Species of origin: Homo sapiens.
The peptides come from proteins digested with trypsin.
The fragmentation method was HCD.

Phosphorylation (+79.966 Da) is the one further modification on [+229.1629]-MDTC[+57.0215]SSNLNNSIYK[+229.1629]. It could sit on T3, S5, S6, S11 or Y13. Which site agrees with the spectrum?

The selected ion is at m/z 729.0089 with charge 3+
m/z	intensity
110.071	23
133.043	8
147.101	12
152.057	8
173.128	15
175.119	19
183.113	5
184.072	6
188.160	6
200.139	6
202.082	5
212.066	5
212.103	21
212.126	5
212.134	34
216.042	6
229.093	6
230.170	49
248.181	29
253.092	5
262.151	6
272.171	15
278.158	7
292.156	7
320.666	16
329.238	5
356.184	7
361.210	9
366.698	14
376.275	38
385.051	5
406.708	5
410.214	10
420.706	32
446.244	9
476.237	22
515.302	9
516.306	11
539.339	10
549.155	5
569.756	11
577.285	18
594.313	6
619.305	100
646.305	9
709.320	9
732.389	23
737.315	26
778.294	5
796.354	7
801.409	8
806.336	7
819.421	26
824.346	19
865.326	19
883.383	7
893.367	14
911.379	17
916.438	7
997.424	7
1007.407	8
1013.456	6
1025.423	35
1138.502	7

Position of the modification: Y13. Written out: [+229.1629]-MDTC[+57.0215]SSNLNNSIY[+79.9663]K[+229.1629]. With the modification on Y13 there is a fit to y3²⁺ at 366.698, y2 at 619.305 and y3 at 732.389; with it on S11 there is not. Modification at Y13 explains y2 at 619.305, y4 at 819.421 and b7 at 1025.423; modification at S6 does not. Supporting ion data: y2 at 619.305, y4 at 819.421 and b7 at 1025.423. Fit: Y13, not S5.

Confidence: very strong, 99%
Interpreted peaks:
133.043	imm. C(cam)
184.072	int SN-H2O
202.082	int SN
216.042	imm. Y(ph)
229.093	int NN
230.170	whole tag
361.210	b1
366.698	y3²⁺
376.275	y1
410.214	y4²⁺
476.237	b2
577.285	b3
619.305	y2
709.320	a4
732.389	y3
737.315	b4
796.354	y11-NH3²⁺
801.409	y4-H2O
806.336	b5-H2O
819.421	y4
824.346	b5
883.383	a6
893.367	b6-H2O
911.379	b6
916.438	y5-NH3
997.424	a7
1007.407	b7-H2O
1025.423	b7
1138.502	b8